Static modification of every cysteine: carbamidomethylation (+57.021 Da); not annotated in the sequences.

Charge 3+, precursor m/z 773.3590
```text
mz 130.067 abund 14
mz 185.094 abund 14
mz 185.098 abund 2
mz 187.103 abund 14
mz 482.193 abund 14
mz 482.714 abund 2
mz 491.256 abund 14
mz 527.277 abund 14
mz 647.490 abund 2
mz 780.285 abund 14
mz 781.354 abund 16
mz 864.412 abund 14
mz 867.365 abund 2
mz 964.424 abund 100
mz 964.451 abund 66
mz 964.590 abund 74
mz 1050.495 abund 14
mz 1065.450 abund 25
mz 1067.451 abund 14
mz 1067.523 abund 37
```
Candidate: PSCHSVITGQWTPSSSDTSAGR [probable, 90%]
Mods: only the fixed ones
Chemical formula: C95H148N30O36S
Monoisotopic mass: 2317.0393 Da
Bonds covered: 8 of 21
Precursor neutral mass: 2317.055 Da
Explained peaks:
  491.26 y5
  867.37 y9
  964.42 y10
  482.71 y10++
  1065.45 y11
  1067.45 y20++
  185.09 b2
  482.19 b4
  781.35 b7
  1067.52 b10
  187.10 y4-NH3++
  864.41 b8-H2O
  1050.50 b10-NH3

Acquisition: The sample analysed here came from Vitis vinifera. The sample: material: leaf apoplastic fluid; extract: apoplastic proteins, methanol/ammonium acetate precipitated, in-gel trypsin digest. Protein cleavage by trypsin. Analysis was carried out on TripleTOF 6600.